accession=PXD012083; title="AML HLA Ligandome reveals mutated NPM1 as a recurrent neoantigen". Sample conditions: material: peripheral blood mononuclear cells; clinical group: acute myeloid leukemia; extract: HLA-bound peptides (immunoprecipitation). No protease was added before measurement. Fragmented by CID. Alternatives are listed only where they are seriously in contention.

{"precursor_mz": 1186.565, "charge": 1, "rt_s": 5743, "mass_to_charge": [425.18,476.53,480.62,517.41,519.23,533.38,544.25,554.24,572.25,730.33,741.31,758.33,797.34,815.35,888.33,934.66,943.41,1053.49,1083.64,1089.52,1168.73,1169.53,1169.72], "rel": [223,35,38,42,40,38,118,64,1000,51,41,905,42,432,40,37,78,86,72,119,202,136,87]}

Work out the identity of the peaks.
mz,ion
425.18,b4
572.25,b5 +F
758.33,b6 +W
815.35,b7 +G
943.41,b8 +Q
554.24,b5-H2O
797.34,b7-H2O
1053.49,b9-H2O
544.25,a5
730.33,a6

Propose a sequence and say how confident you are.
(pyro)-QQGQFWGQKP
Confidence: high, 98%

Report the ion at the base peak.
mz=572.25; ion=b5; description=the first 5 residues (QQGQF), charge 1+

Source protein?
Heterogeneous nuclear ribonucleoprotein U (HNRNPU, Q00839), residues 806 to 815.

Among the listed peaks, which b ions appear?
b4, b5, b6, b7 and b8.

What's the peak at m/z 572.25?
The peak at m/z 572.25 is the ion b5, which here means the first 5 residues (QQGQF), charge 1+.